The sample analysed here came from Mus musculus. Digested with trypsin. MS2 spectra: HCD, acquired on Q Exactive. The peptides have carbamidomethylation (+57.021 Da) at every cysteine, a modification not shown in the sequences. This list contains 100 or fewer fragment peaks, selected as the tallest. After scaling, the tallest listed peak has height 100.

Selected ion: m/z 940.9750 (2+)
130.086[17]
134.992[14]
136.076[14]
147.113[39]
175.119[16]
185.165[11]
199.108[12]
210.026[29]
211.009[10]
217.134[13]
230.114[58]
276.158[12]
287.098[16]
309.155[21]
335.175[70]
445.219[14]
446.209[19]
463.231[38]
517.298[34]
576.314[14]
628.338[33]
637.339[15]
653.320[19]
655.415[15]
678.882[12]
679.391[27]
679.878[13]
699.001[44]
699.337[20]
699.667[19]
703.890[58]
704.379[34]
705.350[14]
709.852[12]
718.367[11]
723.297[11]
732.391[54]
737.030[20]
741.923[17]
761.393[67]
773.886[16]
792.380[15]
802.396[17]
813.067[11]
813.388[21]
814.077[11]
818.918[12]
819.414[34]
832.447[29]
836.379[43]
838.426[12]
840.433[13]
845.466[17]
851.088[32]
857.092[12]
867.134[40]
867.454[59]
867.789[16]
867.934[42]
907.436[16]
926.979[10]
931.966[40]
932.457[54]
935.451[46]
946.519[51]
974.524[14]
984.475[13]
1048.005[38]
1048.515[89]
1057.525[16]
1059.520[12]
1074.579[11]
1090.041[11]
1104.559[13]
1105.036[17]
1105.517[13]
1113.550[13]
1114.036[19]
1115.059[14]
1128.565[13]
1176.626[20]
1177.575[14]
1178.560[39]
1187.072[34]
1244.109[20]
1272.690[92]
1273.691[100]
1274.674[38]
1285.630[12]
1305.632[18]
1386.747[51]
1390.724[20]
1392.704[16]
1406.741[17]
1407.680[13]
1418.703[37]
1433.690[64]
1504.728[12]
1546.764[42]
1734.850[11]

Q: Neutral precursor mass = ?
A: 1879.935 Da, found by subtracting 1.00728 from the m/z and multiplying the difference by 2.

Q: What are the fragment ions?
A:
130.086 y1-NH3
136.076 Imm-Y
147.113 y1
217.134 a2
335.175 y3
446.209 y4-NH3
463.231 y4
576.314 y5
653.320 b12²⁺
703.890 y13²⁺
704.379 y6
709.852 b13²⁺
761.393 y14²⁺
773.886 b14²⁺
802.396 b15²⁺
818.918 y15²⁺
832.447 y8
867.934 b16²⁺
907.436 b7
931.966 precursor-H2O²⁺
932.457 precursor-NH3²⁺
974.524 y10
1177.575 b11
1305.632 b12
1390.724 a13
1406.741 y13
1418.703 b13
1504.728 y14-NH3
1546.764 b14
1734.850 b16

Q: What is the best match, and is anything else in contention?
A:
* FPDDLYRAAGAQIQGMK (high, 99%)